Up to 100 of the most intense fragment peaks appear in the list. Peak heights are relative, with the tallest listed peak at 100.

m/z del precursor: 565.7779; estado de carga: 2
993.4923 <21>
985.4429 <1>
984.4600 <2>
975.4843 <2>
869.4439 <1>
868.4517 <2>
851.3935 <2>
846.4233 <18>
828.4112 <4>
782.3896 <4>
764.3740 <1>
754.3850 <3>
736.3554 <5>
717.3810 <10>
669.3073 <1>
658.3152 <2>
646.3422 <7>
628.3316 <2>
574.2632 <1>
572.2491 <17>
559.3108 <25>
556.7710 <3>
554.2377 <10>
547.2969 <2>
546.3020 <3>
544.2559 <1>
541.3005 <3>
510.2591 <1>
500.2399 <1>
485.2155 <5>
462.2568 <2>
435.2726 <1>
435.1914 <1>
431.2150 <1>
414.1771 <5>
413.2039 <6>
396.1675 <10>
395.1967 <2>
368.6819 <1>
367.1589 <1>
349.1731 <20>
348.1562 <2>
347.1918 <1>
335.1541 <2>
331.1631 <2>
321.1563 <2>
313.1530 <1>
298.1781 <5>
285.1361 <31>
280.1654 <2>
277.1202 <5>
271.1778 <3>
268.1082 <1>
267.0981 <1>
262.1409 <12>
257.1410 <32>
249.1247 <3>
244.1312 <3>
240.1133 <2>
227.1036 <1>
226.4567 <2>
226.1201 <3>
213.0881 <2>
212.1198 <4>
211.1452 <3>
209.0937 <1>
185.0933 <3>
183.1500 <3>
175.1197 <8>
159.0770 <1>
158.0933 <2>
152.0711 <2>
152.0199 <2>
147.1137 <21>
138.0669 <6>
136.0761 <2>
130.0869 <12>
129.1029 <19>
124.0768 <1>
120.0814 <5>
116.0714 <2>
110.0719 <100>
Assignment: HFEASPLSDK
Confidence: 0.99
PTMs: none
Chemical formula: C50H75N13O17
Calculated monoisotopic mass: 1129.5404 Da
Mass error: +0.8 ppm
Residues whose order the peaks leave open: none
Explained peaks: immonium H 110.07, immonium F 120.08, y1-H2O 129.10, y1-NH3 130.09, y1 147.11, internal AS 159.08, internal PL-CO 183.15, internal SP 185.09, internal PL 211.15, y2-H2O 244.13, internal FE-CO 249.12, a2 257.14, y2 262.14, internal FE 277.12, internal SPL-H2O 280.17, b2 285.14, internal SPL 298.18, y3-H2O 331.16, b6++ 335.15, internal FEA 348.16, y3 349.17, b3-H2O 396.17, internal PLSD 413.20, b3 414.18, internal FEAS 435.19, y4 462.26, b4 485.22, y5-H2O 541.30, a5 544.26, b5-H2O 554.24, precursor-H2O++ 556.77, y5 559.31, b5 572.25, y6-H2O 628.33, y6 646.34, b6 669.31, y7 717.38, b7-H2O 764.37, b7 782.39, y8-H2O 828.41, y8 846.42, y9-H2O 975.48, y9 993.49

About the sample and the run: The enzyme used for digestion was trypsin. Which fragmentation method? HCD.